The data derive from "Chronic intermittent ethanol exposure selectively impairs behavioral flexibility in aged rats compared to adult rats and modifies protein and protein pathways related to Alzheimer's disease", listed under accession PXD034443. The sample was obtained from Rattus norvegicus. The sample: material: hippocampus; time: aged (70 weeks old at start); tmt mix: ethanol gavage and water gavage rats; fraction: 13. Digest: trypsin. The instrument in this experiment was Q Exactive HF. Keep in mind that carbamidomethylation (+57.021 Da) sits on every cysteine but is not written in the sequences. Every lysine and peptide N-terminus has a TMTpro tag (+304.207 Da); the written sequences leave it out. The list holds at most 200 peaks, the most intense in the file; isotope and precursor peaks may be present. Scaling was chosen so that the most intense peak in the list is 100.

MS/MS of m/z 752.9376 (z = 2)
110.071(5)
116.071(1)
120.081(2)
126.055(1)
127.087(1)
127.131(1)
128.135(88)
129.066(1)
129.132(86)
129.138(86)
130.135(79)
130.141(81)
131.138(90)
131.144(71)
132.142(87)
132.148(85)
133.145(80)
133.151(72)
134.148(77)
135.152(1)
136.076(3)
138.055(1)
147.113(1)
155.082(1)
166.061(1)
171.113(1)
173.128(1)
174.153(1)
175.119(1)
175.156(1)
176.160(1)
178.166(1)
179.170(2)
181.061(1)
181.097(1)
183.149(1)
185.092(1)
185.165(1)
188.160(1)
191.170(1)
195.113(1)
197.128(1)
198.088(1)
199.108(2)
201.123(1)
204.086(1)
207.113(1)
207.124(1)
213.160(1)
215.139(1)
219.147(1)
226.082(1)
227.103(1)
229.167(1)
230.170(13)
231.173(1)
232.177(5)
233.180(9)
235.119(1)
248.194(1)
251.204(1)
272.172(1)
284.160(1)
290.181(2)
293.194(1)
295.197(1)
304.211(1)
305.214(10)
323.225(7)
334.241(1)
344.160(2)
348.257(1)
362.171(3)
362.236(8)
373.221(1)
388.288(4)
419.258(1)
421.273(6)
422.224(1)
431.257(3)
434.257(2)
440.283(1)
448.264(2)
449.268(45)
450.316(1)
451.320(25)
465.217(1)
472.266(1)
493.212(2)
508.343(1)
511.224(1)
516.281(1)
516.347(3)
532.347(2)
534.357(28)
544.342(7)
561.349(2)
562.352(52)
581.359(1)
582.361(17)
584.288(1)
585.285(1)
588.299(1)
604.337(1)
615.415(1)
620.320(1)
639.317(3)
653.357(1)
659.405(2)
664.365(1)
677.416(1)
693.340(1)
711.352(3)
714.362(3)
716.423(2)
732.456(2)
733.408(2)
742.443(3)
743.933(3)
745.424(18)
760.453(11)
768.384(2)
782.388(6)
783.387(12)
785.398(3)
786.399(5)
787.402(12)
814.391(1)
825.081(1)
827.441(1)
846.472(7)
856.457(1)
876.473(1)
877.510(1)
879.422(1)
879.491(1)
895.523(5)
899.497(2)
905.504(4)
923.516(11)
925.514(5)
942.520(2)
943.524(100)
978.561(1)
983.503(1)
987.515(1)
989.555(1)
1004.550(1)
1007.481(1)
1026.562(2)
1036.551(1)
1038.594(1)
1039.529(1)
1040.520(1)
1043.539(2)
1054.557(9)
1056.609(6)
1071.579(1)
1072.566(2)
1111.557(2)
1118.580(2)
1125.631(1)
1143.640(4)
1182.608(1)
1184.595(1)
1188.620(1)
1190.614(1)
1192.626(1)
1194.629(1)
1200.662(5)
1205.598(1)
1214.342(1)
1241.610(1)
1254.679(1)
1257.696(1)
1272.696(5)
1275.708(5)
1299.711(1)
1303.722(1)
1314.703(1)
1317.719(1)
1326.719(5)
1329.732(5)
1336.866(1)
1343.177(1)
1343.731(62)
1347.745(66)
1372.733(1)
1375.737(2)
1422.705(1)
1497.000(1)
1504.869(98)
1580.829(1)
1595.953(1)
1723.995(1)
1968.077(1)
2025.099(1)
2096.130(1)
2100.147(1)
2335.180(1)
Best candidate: GSIPTYMK - 0.99
Modified residues: only the fixed ones | Monoisotopic mass: 1503.8616 Da | Error: -0.7 ppm | Explained intensity: 81% | Protein: non-specific serine/threonine protein kinase (Stk38l, A0ABK0LVI7) | Residues: 462-469 | Species: Rattus norvegicus | Precursor neutral mass: 1503.861 Da | Order not fixed by the main ion series: none
Fragment matches:
reporter ion: 127.131
reporter ion: 128.135
reporter ion: 129.132
reporter ion: 129.138
reporter ion: 130.135
reporter ion: 130.141
reporter ion: 131.138
reporter ion: 131.144
reporter ion: 132.142
reporter ion: 132.148
reporter ion: 133.145
reporter ion: 133.151
reporter ion: 134.148
reporter ion: 135.152
imm Y: 136.076
int. PT-CO: 171.113
int. SI-CO: 173.128
int. PT-H2O: 181.097
int. PT: 199.108
int. SI: 201.123
cleaved tag: 305.214
a1+: 334.241
int. PTY-H2O: 344.160
int. PTY: 362.171
b1+: 362.236
a2+: 421.273
b2-H2O+: 431.257
b2+: 449.268
y1+: 451.320
y5++: 472.266
int. PTYM: 493.212
a3+: 534.357
b3-H2O+: 544.342
b3+: 562.352
y2+: 582.361
b4+: 659.405
a5+: 732.456
b5-H2O+: 742.443
parent-H2O++: 743.933
y3+: 745.424
b5+: 760.453
y4+: 846.472
a6+: 895.523
b6-H2O+: 905.504
b6+: 923.516
y5-H2O+: 925.514
y5+: 943.524
a7+: 1026.562
b7-H2O+: 1036.551
y6-H2O+: 1038.594
b7+: 1054.557
y6+: 1056.609
y7-H2O+: 1125.631
y7+: 1143.640
parent+: 1504.869